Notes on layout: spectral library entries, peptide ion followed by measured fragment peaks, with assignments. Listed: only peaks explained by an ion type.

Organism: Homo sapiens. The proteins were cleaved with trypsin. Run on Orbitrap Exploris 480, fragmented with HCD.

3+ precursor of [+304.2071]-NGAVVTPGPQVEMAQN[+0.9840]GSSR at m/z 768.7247
(112.087, 8) "imm. R-17"
(155.081, 19) "internal-PG"
(158.092, 11) "y1-17"
(175.119, 43) "y1"
(201.123, 9) "internal-VT"
(226.119, 30) "internal-PQ"
(283.140, 13) "internal-GPQ"
(305.214, 29) "cleaved tag"
(325.187, 8) "internal-PQV"
(380.193, 23) "internal-PGPQ"
(406.204, 80) "y4"
(419.258, 11) "b1"
(476.279, 14) "b2"
(503.221, 7) "y5-18"
(519.321, 16) "a3"
(521.231, 29) "y5"
(547.316, 81) "b3"
(618.387, 15) "a4"
(646.383, 100) "b4"
(649.286, 10) "y6"
(720.327, 22) "y7"
(745.453, 49) "b5"
(828.489, 9) "b6-18"
(846.501, 32) "b6"
(851.368, 23) "y8"
(962.398, 8) "y9-18"
(980.410, 32) "y9"
(1079.479, 23) "y10"
(1304.590, 7) "y12"
(1458.664, 17) "y14"
Confidence in the match: near certain

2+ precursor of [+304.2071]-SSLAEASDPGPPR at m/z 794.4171
(155.081, 3) "internal-PG"
(175.118, 1) "y1"
(252.134, 1) "internal-PGP"
(255.145, 2) "y2-17"
(305.214, 1) "cleaved tag"
(352.197, 8) "y3-17"
(369.223, 2) "y3"
(392.245, 3) "b1"
(409.218, 2) "y4-17"
(479.278, 3) "b2"
(506.271, 6) "y5-17"
(523.297, 100) "y5"
(564.366, 2) "a3"
(592.361, 4) "b3"
(663.398, 4) "b4"
(792.440, 4) "b5"
(796.393, 1) "y8"
(863.477, 2) "b6"
(950.510, 1) "b7"
(1047.527, 1) "b8-18"
(1065.536, 10) "b8"
Confidence in the match: near certain

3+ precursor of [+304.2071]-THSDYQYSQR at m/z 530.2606
(110.071, 100) "imm. H"
(112.087, 6) "imm. R-17"
(136.076, 34) "imm. Y"
(158.093, 8) "y1-17"
(175.119, 36) "y1"
(216.098, 6) "internal-SQ"
(225.098, 3) "internal-HS"
(251.103, 5) "internal-YS"
(263.159, 3) "b2-18(2+)"
(272.164, 19) "b2(2+)"
(286.151, 7) "y2-17"
(292.129, 8) "internal-YQ"
(303.178, 4) "y2"
(305.215, 8) "cleaved tag"
(306.675, 4) "b3-18(2+)"
(315.680, 9) "b3(2+)"
(340.125, 3) "internal-HSD"
(364.189, 17) "b4-18(2+)"
(373.195, 38) "b4(2+)"
(378.268, 6) "a1"
(390.210, 14) "y3"
(406.262, 48) "b1"
(454.725, 3) "b5(2+)"
(515.327, 3) "a2"
(518.755, 4) "b6(2+)"
(536.246, 4) "y4-17"
(543.322, 7) "b2"
(553.273, 27) "y4"
(664.306, 12) "y5-17"
(681.332, 17) "y5"
(745.381, 7) "b4"
(844.396, 24) "y6"
(959.423, 12) "y7"
(1029.433, 3) "y8-17"
(1046.455, 16) "y8"
Confidence in the match: near certain